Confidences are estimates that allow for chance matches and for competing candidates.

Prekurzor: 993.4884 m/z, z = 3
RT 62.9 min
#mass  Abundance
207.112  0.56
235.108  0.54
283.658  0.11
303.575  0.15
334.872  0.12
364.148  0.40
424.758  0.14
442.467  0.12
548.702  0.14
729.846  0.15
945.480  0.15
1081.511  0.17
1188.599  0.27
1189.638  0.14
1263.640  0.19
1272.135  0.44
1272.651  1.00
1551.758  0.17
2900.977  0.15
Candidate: SFEAPATIN(+0.98)SASLHPEKEFVVAGGEDFK
Chance of being right: 0.35
Other candidates: SFEAPATINSASLHPEKEFVVAGGEDFK with an M+1 precursor, probability 0.15
Deamidation and a 13C precursor both add about 1 Da.
Labelled peaks (best match): y14 1551.758, y20 2+ 1081.511, y22 2+ 1188.599, y24 2+ 1272.651, b2 235.108, b3 364.148, y24-H2O 2+ 1263.640, a2 207.112

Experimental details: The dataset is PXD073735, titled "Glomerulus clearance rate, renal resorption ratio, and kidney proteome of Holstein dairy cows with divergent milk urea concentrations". The sample comes from Bos taurus. Experimental condition: strain: German Holstein; material: kidney cortex and medulla; medium: total mixed ration, 15% crude protein. Digest: trypsin. Acquisition instrument: Q Exactive HF.